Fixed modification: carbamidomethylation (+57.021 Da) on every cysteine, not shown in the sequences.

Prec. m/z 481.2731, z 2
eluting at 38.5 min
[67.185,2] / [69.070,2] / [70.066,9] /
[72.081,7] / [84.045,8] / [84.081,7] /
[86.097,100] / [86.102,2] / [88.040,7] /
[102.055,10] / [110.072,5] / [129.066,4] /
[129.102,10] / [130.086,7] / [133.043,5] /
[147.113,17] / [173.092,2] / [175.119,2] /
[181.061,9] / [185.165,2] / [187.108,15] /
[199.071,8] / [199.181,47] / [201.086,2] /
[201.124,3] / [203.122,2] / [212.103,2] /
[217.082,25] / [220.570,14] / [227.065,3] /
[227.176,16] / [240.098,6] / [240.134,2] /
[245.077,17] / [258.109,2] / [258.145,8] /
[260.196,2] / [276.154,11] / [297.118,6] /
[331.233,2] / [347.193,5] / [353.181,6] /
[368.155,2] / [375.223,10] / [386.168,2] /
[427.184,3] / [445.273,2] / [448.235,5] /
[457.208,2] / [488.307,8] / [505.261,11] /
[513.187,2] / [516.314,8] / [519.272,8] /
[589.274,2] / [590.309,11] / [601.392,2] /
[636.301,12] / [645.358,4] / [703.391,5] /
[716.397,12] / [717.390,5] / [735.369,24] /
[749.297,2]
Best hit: IIVMGTAEK, secure, 99%
PTMs: none; Elemental formula: C42H76N10O13S; Mass error: +0.3 ppm; Intensity explained: 55%; Backbone bonds with an ion: 7 of 8; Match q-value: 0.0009; Protein match: RE28319p (FipoQ, Q8IGU5); Location: 448-456; Species: Drosophila melanogaster
Labelled peaks: 147.113 is y1; 276.154 is y2; 347.193 is y3; 448.235 is y4; 505.261 is y5; 636.301 is y6; 735.369 is y7; 227.176 is b2; 129.102 is y1-H2O; 130.086 is y1-NH3; 258.145 is y2-H2O; 199.181 is a2; 173.092 is int(TA); 201.086 is int(AE); 72.081 is imm(V); 84.045 is imm(E-H2O); 84.081 is imm(K-NH3); 86.097 is imm(L/I); 102.055 is imm(E)

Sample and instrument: Sample source (organism): Drosophila melanogaster. Conditions of this sample: material: flight muscle. Digestion was done with trypsin. Acquisition: HCD on Q Exactive HF.